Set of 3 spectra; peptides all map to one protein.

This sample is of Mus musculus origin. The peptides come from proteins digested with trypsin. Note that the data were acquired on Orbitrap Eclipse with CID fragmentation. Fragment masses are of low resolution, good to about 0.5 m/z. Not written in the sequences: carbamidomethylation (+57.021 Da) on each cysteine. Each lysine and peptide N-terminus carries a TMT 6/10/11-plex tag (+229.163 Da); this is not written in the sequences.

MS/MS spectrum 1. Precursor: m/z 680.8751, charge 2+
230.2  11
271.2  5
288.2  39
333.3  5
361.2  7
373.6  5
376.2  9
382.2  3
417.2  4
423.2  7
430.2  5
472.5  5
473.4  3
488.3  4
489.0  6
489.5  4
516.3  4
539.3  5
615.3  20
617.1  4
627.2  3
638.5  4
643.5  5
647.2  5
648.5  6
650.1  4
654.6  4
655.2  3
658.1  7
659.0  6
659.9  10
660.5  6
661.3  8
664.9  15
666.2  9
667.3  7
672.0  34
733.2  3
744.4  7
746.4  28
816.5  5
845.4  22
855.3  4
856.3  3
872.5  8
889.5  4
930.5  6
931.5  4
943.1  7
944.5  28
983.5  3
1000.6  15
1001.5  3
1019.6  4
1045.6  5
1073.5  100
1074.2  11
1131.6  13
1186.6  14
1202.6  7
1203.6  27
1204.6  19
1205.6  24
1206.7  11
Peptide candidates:
#1 MQQEVVELR (99%)
Fragment assignments:
- y2, 288.2
- y3, 417.2
- y4, 516.3
- y5, 615.3
- y6, 744.4
- y7, 872.5
- y8, 1000.6
- b1, 361.2
- b4, 746.4
- b5, 845.4
- b6, 944.5
- b7, 1073.5
- b8, 1186.6
- y2-NH3, 271.2
- y8-NH3, 983.5
- a1, 333.3
- prec-H2O²⁺, 672.0
- y8 isotope, 1001.5

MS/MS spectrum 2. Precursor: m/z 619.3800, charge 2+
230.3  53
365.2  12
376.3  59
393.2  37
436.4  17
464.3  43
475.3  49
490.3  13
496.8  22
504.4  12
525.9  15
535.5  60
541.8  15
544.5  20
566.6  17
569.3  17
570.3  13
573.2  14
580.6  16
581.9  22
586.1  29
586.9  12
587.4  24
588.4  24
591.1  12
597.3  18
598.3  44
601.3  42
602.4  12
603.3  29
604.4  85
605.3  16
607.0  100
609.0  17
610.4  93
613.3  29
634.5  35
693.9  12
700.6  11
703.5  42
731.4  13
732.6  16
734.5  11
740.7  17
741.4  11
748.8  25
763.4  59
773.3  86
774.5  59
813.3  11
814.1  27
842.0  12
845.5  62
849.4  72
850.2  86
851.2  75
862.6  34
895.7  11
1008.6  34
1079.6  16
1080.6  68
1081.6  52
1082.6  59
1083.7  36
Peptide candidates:
#1 YAAVEVK (99%)
Fragment assignments:
- y1, 376.3
- y2, 475.3
- y3, 604.4
- y4, 703.5
- y5, 774.5
- y6, 845.5
- b1, 393.2
- b2, 464.3
- b3, 535.5
- b4, 634.5
- b5, 763.4
- b6, 862.6
- y3-NH3, 587.4
- a1, 365.2
- a2, 436.4
- prec-H2O²⁺, 610.4
- y3 isotope, 605.3

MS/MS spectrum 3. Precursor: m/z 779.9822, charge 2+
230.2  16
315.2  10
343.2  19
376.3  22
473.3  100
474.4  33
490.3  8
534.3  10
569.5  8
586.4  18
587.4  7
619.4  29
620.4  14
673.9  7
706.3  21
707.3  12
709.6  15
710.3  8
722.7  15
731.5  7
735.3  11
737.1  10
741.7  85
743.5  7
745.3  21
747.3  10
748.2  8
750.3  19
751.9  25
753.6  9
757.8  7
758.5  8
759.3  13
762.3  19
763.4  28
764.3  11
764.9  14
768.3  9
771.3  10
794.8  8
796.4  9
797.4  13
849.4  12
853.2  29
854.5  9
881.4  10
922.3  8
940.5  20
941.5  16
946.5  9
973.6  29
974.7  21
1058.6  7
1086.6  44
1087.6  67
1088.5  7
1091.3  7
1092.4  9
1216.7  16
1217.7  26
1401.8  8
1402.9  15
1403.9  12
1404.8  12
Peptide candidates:
#1 IFESGPILPK (99%)
Fragment assignments:
- y1, 376.3
- y2, 473.3
- y3, 586.4
- y5, 796.4
- y7, 940.5
- y9, 1216.7
- b1, 343.2
- b2, 490.3
- b3, 619.4
- b4, 706.3
- b5, 763.4
- b7, 973.6
- b8, 1086.6
- y3-NH3, 569.5
- b5-H2O, 745.3
- a1, 315.2
- a8, 1058.6
- prec-H2O²⁺, 771.3
- y2 isotope, 474.4
- y3 isotope, 587.4
- b3 isotope, 620.4
- b4 isotope, 707.3
- b5 isotope, 764.3
- b7 isotope, 974.7

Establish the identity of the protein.
Targeting protein for Xklp2 (Tpx2, A2APB8).

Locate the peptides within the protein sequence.
MQQEVVELR (223-231), IFESGPILPK (411-420), YAAVEVK (720-726).

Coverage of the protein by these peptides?
The peptides cover 26 of the 745 residues, i.e. 3%.